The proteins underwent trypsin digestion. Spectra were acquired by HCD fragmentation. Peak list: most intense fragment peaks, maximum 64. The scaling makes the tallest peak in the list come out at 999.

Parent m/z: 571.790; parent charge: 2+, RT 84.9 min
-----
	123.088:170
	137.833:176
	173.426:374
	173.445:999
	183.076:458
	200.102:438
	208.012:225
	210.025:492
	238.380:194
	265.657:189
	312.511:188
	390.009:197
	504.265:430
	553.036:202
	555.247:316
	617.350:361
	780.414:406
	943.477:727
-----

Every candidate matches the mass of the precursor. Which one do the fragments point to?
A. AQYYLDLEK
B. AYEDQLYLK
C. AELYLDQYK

Final answer: A, AQYYLDLEK. Matched b and y ions by option: 5 for A, 0 for B and 0 for C.

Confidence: very high, 99%
Explained peaks:
  183.076 b_2-NH3
  200.102 b_2
  504.265 y_4
  555.247 YYLD internal
  617.350 y_5
  780.414 y_6
  943.477 y_7